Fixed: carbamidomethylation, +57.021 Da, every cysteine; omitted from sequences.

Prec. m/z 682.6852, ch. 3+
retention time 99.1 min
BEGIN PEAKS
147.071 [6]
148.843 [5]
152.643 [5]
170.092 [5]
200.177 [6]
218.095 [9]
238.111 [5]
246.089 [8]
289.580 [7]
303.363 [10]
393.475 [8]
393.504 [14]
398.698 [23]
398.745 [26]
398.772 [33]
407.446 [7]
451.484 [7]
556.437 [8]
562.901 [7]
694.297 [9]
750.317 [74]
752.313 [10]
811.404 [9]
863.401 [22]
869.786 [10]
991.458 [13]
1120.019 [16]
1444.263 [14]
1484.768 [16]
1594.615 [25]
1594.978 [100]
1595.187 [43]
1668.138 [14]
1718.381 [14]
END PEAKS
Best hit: NMAQVLATLLQLGTECQR
Conf.: 60%
Observed mass: 2045.034 Da
Matched peaks:
- a2+, 218.095
- b2+, 246.089
- y6+, 750.317
- b8-H2O+, 811.404
- y7+, 863.401
- y8+, 991.458
- y13-H2O+, 1484.768

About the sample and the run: Sample organism: Schistosoma mansoni. Experimental condition: material: esophageal fragment of adult worm; time: adult, 45 days after mouse infection. Digested with trypsin. Acquisition was done on Q Exactive HF.